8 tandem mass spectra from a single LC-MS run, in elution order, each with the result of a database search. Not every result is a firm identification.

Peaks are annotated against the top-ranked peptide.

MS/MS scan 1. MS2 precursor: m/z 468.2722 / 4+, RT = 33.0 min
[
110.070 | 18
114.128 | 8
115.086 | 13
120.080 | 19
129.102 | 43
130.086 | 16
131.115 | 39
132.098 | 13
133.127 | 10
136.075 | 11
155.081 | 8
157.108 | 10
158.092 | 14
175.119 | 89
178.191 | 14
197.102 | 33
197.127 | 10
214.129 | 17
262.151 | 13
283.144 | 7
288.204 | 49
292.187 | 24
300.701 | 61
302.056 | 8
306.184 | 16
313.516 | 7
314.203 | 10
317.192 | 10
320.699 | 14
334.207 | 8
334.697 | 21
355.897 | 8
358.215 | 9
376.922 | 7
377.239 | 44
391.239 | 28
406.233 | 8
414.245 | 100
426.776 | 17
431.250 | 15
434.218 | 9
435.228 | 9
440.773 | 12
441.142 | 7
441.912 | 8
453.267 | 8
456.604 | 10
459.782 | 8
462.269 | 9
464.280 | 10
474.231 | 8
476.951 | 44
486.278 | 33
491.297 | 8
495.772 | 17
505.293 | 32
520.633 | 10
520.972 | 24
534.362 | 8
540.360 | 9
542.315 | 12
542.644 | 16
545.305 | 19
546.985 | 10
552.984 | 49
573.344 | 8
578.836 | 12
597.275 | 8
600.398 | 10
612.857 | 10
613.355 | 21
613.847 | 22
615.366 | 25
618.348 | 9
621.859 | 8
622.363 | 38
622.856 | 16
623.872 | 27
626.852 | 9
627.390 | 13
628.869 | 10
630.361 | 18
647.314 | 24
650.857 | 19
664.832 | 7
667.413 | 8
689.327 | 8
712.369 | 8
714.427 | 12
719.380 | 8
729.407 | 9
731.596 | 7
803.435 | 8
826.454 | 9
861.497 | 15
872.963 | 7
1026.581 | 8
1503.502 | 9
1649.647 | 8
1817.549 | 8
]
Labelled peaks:
ion	m/z
y1	175.119
y3	317.192
y4	414.245
y6	627.390
y6^2	314.203
y7	714.427
y8	861.497
y8^2	431.250
y9^2	495.772
y10^2	545.305
y12^2	630.361
y15^3	520.633
y16^3	552.984
b2	214.129
b6^2	306.184
b7^2	334.697
b8^2	391.239
b9^2	440.773
b10^2	505.293
b11^2	578.836
b13^2	650.857
b14^3	486.278
b16^3	542.315
y1-H2O	157.108
y1-NH3	158.092
b2-NH3	197.102
imm F	120.080
b16^3 isotope	542.644
Leading candidate: GRPSGK[+28.0313]GIVEFSGK[+28.0313]PAAR
Posterior probability: 85%
Share of listed intensity explained: 39%; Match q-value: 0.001

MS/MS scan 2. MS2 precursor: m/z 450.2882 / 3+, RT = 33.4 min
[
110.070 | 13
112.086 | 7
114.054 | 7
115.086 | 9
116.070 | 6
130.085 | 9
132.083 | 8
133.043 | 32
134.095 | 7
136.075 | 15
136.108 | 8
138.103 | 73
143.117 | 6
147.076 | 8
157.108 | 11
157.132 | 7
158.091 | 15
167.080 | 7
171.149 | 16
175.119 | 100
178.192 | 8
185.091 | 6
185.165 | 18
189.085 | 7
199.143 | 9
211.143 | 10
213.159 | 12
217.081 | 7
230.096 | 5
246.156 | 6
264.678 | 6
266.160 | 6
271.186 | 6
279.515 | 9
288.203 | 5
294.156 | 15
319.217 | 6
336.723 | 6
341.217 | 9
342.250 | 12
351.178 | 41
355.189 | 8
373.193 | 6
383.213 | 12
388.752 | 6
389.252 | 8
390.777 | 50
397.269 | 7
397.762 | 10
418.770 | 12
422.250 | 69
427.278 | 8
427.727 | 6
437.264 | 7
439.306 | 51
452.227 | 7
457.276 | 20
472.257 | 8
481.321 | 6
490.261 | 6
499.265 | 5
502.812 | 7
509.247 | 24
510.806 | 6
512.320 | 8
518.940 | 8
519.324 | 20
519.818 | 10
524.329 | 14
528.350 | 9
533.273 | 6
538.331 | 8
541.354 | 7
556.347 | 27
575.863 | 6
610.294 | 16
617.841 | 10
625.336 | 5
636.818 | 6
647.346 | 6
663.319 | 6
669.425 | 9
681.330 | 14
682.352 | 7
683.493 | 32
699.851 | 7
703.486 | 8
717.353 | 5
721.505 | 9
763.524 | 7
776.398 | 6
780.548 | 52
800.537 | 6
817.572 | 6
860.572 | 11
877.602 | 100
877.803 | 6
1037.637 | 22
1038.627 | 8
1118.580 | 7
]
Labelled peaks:
ion	m/z
y1	175.119
y5	683.493
y5^2	342.250
y6	780.548
y6^2	390.777
y7	877.602
y7^2	439.306
y8	1037.637
y8^2	519.324
y9^2	575.863
b2	199.143
b4	472.257
y1-H2O	157.108
y1-NH3	158.091
y6-NH3	763.524
y7-NH3	860.572
y8-NH3^2	510.806
a2	171.149
internal VLC[+57.0215]	373.193
internal PPPVK[+28.0313]K[+28.0313]	703.486
imm R-NH3	112.086
imm C(cam)	133.043
Leading candidate: [+28.0313]-AVLC[+57.0215]PPPVK[+28.0313]K[+28.0313]R
Posterior probability: 90%
Share of listed intensity explained: 41%; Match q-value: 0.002

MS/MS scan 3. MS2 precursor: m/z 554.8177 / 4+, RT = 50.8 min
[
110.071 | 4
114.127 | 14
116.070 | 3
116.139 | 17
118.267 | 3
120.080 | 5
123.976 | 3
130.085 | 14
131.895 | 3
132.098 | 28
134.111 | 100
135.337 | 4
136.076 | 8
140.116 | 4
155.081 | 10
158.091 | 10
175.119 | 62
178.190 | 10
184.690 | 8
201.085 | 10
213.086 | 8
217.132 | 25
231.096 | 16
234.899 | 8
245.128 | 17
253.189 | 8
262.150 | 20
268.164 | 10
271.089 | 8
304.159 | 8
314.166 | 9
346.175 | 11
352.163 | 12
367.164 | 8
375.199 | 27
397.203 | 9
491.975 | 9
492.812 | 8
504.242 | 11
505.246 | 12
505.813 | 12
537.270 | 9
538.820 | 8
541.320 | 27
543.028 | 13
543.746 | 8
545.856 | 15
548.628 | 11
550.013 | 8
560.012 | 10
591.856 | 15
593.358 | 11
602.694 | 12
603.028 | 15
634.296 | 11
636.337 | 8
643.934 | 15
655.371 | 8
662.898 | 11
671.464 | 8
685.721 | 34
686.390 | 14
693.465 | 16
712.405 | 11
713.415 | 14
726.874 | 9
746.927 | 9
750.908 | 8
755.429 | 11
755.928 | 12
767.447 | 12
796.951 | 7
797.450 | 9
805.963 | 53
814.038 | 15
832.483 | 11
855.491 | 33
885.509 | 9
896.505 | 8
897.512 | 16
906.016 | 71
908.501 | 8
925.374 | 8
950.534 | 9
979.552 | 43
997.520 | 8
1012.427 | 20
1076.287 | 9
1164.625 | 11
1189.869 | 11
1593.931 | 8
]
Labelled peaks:
ion	m/z
y1	175.119
y2	304.159
y7	979.552
y9	1164.625
y10^2	662.898
y12^2	755.429
y13^2	805.963
y14^2	855.491
y15^2	906.016
y17^3	685.721
y1-NH3	158.091
y12-NH3^2	746.927
y13-H2O^2	796.951
y13-NH3^2	797.450
y15-NH3^2	897.512
a1	134.111
internal PFT	346.175
imm F	120.080
y12^2 isotope	755.928
Leading candidate: [+32.0564]-EPFTVTQGK[+32.0564]GQK[+32.0564]LC[+57.0215]EIER
Posterior probability: 90%
Share of listed intensity explained: 39%; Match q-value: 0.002

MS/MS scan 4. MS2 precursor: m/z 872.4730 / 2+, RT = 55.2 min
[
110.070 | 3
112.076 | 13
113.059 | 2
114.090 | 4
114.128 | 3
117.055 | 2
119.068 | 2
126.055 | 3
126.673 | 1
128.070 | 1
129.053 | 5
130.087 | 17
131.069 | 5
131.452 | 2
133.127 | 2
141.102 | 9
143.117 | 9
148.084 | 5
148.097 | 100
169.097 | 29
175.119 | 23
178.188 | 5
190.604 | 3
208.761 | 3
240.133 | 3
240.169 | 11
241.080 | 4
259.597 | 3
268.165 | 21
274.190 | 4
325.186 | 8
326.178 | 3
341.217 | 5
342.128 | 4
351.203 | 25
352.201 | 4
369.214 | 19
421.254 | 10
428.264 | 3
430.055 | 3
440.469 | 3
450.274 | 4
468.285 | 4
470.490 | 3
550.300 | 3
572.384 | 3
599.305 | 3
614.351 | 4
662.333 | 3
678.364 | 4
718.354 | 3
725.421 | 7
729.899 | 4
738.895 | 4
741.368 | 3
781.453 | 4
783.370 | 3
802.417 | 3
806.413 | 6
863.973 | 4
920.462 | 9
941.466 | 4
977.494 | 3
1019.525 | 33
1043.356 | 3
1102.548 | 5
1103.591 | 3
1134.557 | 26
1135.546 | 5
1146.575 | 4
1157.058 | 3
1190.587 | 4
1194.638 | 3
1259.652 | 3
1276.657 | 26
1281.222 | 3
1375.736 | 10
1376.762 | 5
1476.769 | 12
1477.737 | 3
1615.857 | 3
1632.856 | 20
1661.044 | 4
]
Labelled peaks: no ion series assigned
Leading candidate: unassigned

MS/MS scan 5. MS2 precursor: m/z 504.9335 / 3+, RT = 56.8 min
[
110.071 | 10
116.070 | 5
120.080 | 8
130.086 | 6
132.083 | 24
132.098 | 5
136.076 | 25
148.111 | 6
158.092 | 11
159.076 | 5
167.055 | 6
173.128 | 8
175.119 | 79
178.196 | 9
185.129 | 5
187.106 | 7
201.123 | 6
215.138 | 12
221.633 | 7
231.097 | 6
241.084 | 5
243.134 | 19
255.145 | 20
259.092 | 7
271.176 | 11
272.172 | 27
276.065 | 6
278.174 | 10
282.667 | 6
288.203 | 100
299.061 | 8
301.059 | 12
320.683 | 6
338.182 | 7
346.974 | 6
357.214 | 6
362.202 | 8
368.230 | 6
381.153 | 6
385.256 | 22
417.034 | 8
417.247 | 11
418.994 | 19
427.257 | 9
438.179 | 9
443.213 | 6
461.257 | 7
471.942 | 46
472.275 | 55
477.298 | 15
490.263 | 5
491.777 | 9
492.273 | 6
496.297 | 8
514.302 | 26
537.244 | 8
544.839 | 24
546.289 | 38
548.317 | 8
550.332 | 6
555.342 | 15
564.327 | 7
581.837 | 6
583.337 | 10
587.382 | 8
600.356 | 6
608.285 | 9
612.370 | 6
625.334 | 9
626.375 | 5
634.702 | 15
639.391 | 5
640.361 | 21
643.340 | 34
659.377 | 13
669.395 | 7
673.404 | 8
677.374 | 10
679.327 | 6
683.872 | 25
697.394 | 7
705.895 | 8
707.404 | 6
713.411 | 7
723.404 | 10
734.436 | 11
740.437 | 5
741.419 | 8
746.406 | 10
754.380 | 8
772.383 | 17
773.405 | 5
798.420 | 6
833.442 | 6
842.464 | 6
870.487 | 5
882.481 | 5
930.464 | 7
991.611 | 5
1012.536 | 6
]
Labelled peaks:
ion	m/z
y1	175.119
y2	272.172
y3	385.256
y4	514.302
y5	643.340
y6	772.383
y8	930.464
b3^2	187.106
b5	583.337
b6	640.361
b6^2	320.683
b7	741.419
y1-NH3	158.092
y2-NH3	255.145
y3-NH3	368.230
y4-H2O	496.297
y5-H2O	625.334
y6-H2O	754.380
b7-H2O	723.404
b7-H2O^2	362.202
a5	555.342
a6	612.370
a7	713.411
Leading candidate: MR[+28.0313]GPLGTEEELPR
Posterior probability: 85%
Share of listed intensity explained: 30%; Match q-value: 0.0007

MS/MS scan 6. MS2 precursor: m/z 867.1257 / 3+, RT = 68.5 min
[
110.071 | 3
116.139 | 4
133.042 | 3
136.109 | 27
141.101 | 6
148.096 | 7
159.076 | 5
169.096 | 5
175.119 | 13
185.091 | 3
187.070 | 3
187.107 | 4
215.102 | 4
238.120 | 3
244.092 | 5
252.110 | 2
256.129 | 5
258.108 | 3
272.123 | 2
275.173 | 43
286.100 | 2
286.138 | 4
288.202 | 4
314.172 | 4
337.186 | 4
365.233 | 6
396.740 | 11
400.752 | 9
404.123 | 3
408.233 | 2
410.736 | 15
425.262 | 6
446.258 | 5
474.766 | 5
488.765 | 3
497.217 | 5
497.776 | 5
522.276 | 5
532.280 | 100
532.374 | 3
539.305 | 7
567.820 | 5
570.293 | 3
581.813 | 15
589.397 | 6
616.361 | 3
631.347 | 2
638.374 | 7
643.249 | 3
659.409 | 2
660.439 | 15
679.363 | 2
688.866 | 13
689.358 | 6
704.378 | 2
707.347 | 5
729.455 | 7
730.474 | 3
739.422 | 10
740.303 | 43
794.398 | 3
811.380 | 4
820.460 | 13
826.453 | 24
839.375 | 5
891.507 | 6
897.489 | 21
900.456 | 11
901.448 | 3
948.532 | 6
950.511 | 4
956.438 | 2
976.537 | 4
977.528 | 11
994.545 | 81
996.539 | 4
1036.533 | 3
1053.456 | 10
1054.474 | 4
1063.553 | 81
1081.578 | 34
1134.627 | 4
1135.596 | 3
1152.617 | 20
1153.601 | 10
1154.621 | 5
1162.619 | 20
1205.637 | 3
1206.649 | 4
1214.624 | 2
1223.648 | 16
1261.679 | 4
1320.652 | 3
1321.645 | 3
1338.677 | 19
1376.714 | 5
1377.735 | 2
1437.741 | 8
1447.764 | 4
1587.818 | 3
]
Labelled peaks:
ion	m/z
y1	175.119
y2	288.202
y3	425.262
y4	539.305
y5	638.374
y6	739.422
y7	826.453
y8	897.489
y9	994.545
y9^2	497.776
y10	1081.578
y11	1152.617
y12	1223.648
y13	1338.677
y14	1437.741
b5	589.397
b6	660.439
b7	820.460
b7^2	410.736
b8	891.507
b8^2	446.258
b9	948.532
b9^2	474.766
b10	1063.553
b10^2	532.280
b11	1162.619
b11^2	581.813
b12	1261.679
b12^2	631.347
b13	1376.714
b13^2	688.866
b14	1447.764
y3-NH3	408.233
y4-NH3	522.276
y9-H2O	976.537
y9-NH3	977.528
y9-H2O^2	488.765
y11-NH3	1135.596
y12-H2O	1205.637
y13-H2O	1320.652
y13-NH3	1321.645
b16-H2O	1587.818
a1	136.109
a11	1134.627
internal PA-CO	141.101
internal AS	159.076
internal PA	169.096
internal SP	185.091
internal DA	187.070
internal DV-CO	187.107
internal DV	215.102
internal ASP-H2O	238.120
internal AGD	244.092
internal NH	252.110
internal ASP	256.129
internal DAA	258.108
internal GDV	272.123
internal VDA	286.138
internal DVV	314.172
internal PPAA	337.186
internal C[+57.0215]AGD	404.123
internal PPAAC[+57.0215]	497.217
imm H	110.071
imm C(cam)	133.042
y12-H2O isotope	1206.649
Leading candidate: [+32.0564]-MK[+32.0564]PPAAC[+57.0215]AGDVVDAASPASTVNHLR
Posterior probability: 90%
Share of listed intensity explained: 75%; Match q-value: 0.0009

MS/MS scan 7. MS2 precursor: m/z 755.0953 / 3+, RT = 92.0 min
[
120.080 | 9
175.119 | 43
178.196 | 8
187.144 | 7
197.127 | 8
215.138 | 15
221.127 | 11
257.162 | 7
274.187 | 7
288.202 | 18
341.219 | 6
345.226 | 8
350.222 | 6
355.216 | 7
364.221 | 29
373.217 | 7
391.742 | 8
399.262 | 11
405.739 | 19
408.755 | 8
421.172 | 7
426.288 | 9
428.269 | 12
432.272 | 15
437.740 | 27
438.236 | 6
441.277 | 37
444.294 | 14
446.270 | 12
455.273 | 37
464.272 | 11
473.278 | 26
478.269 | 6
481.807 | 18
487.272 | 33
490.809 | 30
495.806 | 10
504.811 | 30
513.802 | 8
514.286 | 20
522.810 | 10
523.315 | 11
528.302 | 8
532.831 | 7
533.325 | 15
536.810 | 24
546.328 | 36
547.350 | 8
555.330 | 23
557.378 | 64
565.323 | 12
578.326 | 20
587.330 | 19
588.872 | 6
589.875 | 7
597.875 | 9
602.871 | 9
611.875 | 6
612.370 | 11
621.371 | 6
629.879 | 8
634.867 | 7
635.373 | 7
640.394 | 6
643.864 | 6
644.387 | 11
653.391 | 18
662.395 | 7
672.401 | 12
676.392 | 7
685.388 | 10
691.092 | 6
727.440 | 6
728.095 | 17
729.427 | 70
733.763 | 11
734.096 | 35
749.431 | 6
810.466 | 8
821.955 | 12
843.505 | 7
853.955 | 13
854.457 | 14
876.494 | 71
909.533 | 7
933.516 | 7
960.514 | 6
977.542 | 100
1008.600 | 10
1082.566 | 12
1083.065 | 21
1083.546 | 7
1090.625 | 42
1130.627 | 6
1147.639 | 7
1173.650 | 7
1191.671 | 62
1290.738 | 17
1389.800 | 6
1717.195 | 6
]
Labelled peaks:
ion	m/z
y1	175.119
y2	274.187
y3	345.226
y4	444.294
y5	557.378
y6	672.401
y7	729.427
y8	876.494
y9	977.542
y10	1090.625
y11	1191.671
y12	1290.738
y13	1389.800
b3	399.262
b4	514.286
b6	727.440
b6^2	364.221
b7^2	437.740
b8^2	487.272
b9^2	536.810
b10	1173.650
b10^2	587.330
b11^2	643.864
b15^2	853.955
y2-NH3	257.162
y9-NH3	960.514
b6-H2O^2	355.216
b7-CH4SO	810.466
b8-H2O^2	478.269
b10-H2O^2	578.326
b11-H2O^2	634.867
b12-H2O^2	685.388
a2	215.138
prec-CH4SO^3	733.763
internal TFGD	421.172
imm F	120.080
b11-H2O^2 isotope	635.373
b15^2 isotope	854.457
Leading candidate: EIK[+28.0313]DGK[+28.0313]M[+15.9949]VVTLTFGDIVAVR
Posterior probability: 85%
Share of listed intensity explained: 52%; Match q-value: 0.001

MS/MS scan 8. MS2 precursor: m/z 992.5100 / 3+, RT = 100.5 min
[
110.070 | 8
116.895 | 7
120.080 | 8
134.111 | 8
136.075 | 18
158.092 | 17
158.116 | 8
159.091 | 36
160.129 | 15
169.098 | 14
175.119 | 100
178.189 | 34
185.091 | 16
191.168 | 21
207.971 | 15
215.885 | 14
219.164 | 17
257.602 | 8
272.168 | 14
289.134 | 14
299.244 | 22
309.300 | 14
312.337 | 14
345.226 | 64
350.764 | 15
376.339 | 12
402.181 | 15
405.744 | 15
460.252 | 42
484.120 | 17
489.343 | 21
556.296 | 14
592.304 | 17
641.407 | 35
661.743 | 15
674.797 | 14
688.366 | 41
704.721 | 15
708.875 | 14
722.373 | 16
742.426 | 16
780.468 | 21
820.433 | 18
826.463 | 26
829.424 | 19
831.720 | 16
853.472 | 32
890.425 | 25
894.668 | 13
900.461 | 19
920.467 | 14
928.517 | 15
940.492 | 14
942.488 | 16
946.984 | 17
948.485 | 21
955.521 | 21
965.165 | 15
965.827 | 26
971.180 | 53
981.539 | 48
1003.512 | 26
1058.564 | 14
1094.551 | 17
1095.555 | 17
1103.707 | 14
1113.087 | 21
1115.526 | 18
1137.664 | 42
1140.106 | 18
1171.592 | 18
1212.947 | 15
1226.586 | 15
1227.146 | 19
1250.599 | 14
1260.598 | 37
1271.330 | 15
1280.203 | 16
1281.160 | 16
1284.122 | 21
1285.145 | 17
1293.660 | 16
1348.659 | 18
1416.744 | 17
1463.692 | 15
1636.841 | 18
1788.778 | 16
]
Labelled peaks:
ion	m/z
y1	175.119
y3	345.226
y4	460.252
y6	688.366
y8	890.425
y9	1003.512
y11	1260.598
y12	1416.744
y12^2	708.875
y18^2	1094.551
b6	641.407
y1-NH3	158.092
y14-H2O^2	820.433
b8-NH3	900.461
b9-CH4SO	981.539
a3	299.244
prec-CH4SO^3	971.180
internal QWS	402.181
imm W	159.091
Leading candidate: K[+28.0313]GISLNM[+15.9949]EQWSQLK[+28.0313]EQISDIDDAVR
Posterior probability: 30%

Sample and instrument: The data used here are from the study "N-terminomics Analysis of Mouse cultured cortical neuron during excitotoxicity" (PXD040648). The sample is from Mus musculus. Recorded for this sample: strain: C57BL/6; material: primary cortical neurons (embryonic, 7 days in vitro); medium: neurobasal medium with B27; extract: N-terminal peptide enrichment (TAILS); fraction: fraction 2. The digestion used trypsin. Measured on LTQ Orbitrap (HCD).